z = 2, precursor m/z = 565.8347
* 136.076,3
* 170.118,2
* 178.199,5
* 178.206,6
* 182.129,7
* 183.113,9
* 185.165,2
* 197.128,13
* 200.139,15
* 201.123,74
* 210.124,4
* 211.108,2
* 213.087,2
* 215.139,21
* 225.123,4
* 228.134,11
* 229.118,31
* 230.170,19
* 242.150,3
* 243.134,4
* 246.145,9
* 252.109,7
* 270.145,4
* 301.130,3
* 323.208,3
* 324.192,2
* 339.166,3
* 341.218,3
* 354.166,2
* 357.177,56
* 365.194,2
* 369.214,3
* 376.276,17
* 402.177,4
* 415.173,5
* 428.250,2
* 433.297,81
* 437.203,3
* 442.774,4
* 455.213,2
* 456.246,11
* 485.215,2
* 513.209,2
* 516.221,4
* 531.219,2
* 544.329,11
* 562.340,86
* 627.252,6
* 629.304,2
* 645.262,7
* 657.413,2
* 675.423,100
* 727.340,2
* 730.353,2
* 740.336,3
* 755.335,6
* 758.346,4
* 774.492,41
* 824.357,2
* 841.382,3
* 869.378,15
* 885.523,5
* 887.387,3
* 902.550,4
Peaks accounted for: y1 (376.276); y2 (433.297); y3 (562.340); y4 (675.423); y5 (774.492); y6 (902.550); b2 (229.118); b3 (357.177); b4 (456.246); y3-H2O (544.329); y4-H2O (657.413); y6-NH3 (885.523); y6-H2O 2+ (442.774); b2-H2O (211.108); b3-H2O (339.166); a2 (201.123); a4 (428.250); QV-CO internal (200.139); LE-CO internal (215.139); LE-H2O internal (225.123); QV internal (228.134); IQ internal (242.150); LE internal (243.134); IQV internal (341.218); intact tag (230.170)
Putative peptide: DIQVLEGK[TMT6plex] [firm]
PTMs: a TMT 6/10/11-plex tag on K8; Chemical formula: C47[13C]4H88N11[15N]O16; Calculated monoisotopic mass: 1129.6546 Da; Intensity explained: 78%; Protein: NudC domain-containing protein 1 (Nudcd1, Q6PIP5); Organism: Mus musculus

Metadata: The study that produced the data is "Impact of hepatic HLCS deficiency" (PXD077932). Species sampled: Mus musculus. Recorded for this sample: run type: fraction series; material: liver; genotype: Hlcs floxed; time: 24 h fasted; tmt mix: eGFP-injected control and iCre-injected Hlcs liver knockout; fraction: 23. Peptides were generated by digestion with trypsin. MS/MS on Orbitrap Fusion Lumos, fragmentation by HCD.